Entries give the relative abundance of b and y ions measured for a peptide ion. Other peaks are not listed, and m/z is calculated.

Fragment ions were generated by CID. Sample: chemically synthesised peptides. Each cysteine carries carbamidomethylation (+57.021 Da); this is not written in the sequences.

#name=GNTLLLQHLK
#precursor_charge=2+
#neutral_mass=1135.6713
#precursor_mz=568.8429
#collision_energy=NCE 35
[172.072,20] "b2"
[260.197,90] "y2"
[273.119,170] "b3"
[376.245,40] "y6++"
[386.203,90] "b4"
[397.256,230] "y3"
[432.787,100] "y7++"
[483.311,400] "y8++"
[495.790,10] "b9++"
[499.287,100] "b5"
[525.314,370] "y4"
[540.332,60] "y9++"
[612.372,60] "b6"
[638.398,880] "y5"
[740.430,30] "b7"
[751.482,1000] "y6"
[864.567,340] "y7"
[877.489,140] "b8"
[965.614,80] "y8"
[990.573,250] "b9"

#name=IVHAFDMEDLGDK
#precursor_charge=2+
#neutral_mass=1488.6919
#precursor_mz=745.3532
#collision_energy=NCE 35
[319.161,20] "y3"
[350.219,110] "b3"
[421.256,60] "b4"
[432.245,70] "y4"
[547.272,40] "y5"
[568.324,50] "b5"
[639.277,1000] "y11++"
[672.300,10] "b12++"
[676.315,20] "y6"
[683.351,60] "b6"
[688.811,80] "y12++"
[807.355,80] "y7"
[814.392,20] "b7"
[922.382,110] "y8"
[943.434,80] "b8"
[1058.461,70] "b9"
[1069.451,290] "y9"
[1140.488,230] "y10"
[1171.545,30] "b10"
[1228.567,10] "b11"
[1277.547,60] "y11"
[1343.594,20] "b12"

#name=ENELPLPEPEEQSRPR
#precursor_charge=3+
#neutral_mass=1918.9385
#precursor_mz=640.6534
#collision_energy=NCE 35
[373.135,10] "b3"
[451.228,20] "y7++"
[486.219,30] "b4"
[499.754,10] "y8++"
[612.802,120] "y10++"
[669.344,20] "y11++"
[717.870,1000] "y12++"
[774.412,60] "y13++"
[838.934,40] "y14++"

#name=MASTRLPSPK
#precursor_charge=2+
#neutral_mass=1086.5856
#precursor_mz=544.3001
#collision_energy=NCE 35
[203.085,110] "b2"
[244.166,390] "y2"
[290.117,30] "b3"
[331.198,90] "y3"
[379.205,30] "b7++"
[391.165,10] "b4"
[399.745,40] "y7++"
[422.721,20] "b8++"
[428.250,180] "y4"
[443.261,290] "y8++"
[471.247,80] "b9++"
[478.780,290] "y9++"
[547.266,40] "b5"
[660.350,410] "b6"
[697.436,80] "y6"
[757.403,90] "b7"
[798.483,90] "y7"
[844.435,1000] "b8"
[885.515,530] "y8"
[941.487,60] "b9"
[956.552,170] "y9"

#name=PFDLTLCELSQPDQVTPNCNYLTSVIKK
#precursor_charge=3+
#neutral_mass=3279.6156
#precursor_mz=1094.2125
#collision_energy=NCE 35
[360.155,90] "b3"
[388.292,20] "y3"
[473.239,50] "b4"
[487.360,10] "y4"
[574.392,60] "y5"
[613.334,30] "y10++"
[670.356,70] "y11++"
[675.440,40] "y6"
[687.371,60] "b6"
[718.882,520] "y12++"
[769.406,340] "y13++"
[788.524,50] "y7"
[818.940,30] "y14++"
[847.402,40] "b7"
[882.969,100] "y15++"
[940.483,30] "y16++"
[951.587,20] "y8"
[976.444,70] "b8"
[989.009,1000] "y17++"
[1053.038,150] "y18++"
[1065.630,70] "y9"
[1153.096,190] "y20++"
[1176.561,70] "b10"
[1217.618,180] "y21++"
[1225.661,30] "y10"
[1297.633,570] "y22++"
[1304.619,220] "b11"
[1339.704,30] "y11"
[1404.699,400] "y24++"
[1436.757,320] "y12"
[1461.241,140] "y25++"
[1516.699,30] "b13"
[1518.755,190] "y26++"
[1537.804,130] "y13"
[1592.289,30] "y27++"
[1636.873,30] "y14"
[1644.757,10] "b14"
[1743.826,60] "b15"
[1764.931,10] "y15"
[1844.874,60] "b16"
[1977.011,20] "y17"

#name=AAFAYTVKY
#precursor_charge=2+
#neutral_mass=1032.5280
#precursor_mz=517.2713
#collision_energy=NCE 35
[182.081,530] "y1"
[290.150,130] "b3"
[310.176,190] "y2"
[361.187,160] "b4"
[409.245,70] "y3"
[426.734,370] "b8++"
[446.234,400] "y7++"
[481.753,50] "y8++"
[510.292,120] "y4"
[524.250,140] "b5"
[625.298,80] "b6"
[673.356,290] "y5"
[724.366,710] "b7"
[744.393,200] "y6"
[852.461,1000] "b8"
[891.461,300] "y7"

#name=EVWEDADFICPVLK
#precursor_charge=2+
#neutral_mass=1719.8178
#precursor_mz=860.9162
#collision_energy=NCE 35
[260.197,20] "y2"
[359.265,20] "y3"
[415.198,30] "b3"
[438.754,20] "y7++"
[456.318,360] "y4"
[544.240,80] "b4"
[589.300,10] "y10++"
[616.349,1000] "y5"
[659.267,60] "b5"
[729.433,480] "y6"
[730.304,230] "b6"
[746.861,610] "y12++"
[796.395,90] "y13++"
[845.331,210] "b7"
[876.501,300] "y7"
[991.528,350] "y8"
[992.400,370] "b8"
[1062.565,140] "y9"
[1105.484,600] "b9"
[1177.592,230] "y10"
[1265.514,330] "b10"
[1306.635,140] "y11"
[1461.635,80] "b12"
[1492.714,40] "y12"
[1574.720,140] "b13"

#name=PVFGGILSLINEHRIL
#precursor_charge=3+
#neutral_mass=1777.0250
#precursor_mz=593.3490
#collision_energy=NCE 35
[197.128,20] "b2"
[269.677,10] "y4++"
[391.219,20] "y6++"
[401.287,30] "y3"
[447.761,20] "y7++"
[458.240,20] "b5"
[504.303,20] "y8++"
[538.346,50] "y4"
[547.819,30] "y9++"
[571.324,50] "b6"
[604.362,60] "y10++"
[660.904,20] "y11++"
[667.389,20] "y5"
[689.380,100] "b13++"
[717.925,170] "y13++"
[767.430,30] "b14++"
[781.432,80] "y6"
[791.459,1000] "y14++"
[823.972,10] "b15++"
[840.993,70] "y15++"
[894.516,20] "y7"

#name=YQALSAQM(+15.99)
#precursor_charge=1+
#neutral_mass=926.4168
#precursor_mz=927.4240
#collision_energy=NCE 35
[292.129,20] "b2"
[294.112,200] "y2"
[363.166,110] "b3"
[365.149,180] "y3"
[452.181,440] "y4"
[476.250,140] "b4"
[563.282,140] "b5"
[565.265,260] "y5"
[634.320,540] "b6"
[636.302,770] "y6"
[762.378,1000] "b7"
[764.361,50] "y7"

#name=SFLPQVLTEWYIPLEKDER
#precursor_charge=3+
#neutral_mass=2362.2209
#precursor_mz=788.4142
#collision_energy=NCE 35
[235.108,20] "b2"
[304.162,20] "y2"
[348.192,30] "b3"
[846.436,30] "y13++"
[886.463,10] "y7"
[895.970,10] "y14++"
[959.999,20] "y15++"
[1008.525,1000] "y16++"
[1065.068,150] "y17++"

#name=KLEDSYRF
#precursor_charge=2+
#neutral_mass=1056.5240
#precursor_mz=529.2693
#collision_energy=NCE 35
[166.086,90] "y1"
[242.186,90] "b2"
[243.632,20] "b4++"
[322.187,90] "y2"
[344.158,20] "y5++"
[371.229,140] "b3"
[408.680,10] "y6++"
[446.730,420] "b7++"
[465.222,40] "y7++"
[485.251,140] "y3"
[486.256,390] "b4"
[572.283,510] "y4"
[573.288,150] "b5"
[687.310,440] "y5"
[736.351,30] "b6"
[816.352,1000] "y6"
[892.452,90] "b7"
[929.436,850] "y7"